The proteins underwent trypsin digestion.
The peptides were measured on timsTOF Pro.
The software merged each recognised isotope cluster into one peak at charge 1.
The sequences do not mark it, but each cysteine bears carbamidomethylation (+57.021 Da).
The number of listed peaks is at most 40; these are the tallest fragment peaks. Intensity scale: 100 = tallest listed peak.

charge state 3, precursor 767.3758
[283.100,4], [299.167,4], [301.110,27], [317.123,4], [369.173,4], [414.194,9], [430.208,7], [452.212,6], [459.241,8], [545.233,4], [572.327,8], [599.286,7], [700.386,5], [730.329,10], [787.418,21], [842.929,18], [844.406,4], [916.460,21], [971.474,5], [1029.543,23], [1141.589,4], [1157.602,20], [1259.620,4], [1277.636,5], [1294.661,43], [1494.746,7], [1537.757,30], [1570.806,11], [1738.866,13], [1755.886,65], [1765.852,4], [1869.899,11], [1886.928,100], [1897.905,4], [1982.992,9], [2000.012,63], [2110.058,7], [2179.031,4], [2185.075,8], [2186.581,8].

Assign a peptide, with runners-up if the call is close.
DGQLMANLYHQLESQLHFR (firm)

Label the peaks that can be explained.
y3 = 459.241 | y4 = 572.327 | y5 = 700.386 | y6 = 787.418 | y7 = 916.460 | y8 = 1029.543 | y9 = 1157.602 | y10 = 1294.661 | y12 = 1570.806 | y13++ = 842.929 | y14 = 1755.886 | y15 = 1886.928 | y16 = 2000.012 | y18 = 2185.075 | b3 = 301.110 | b4 = 414.194 | b5 = 545.233 | y10-NH3 = 1277.636 | y14-NH3 = 1738.866 | y15-NH3 = 1869.899 | y16-NH3 = 1982.992 | y17-H2O = 2110.058 | b3-H2O = 283.100 | internal-GQL = 299.167 | internal-GQLM = 430.208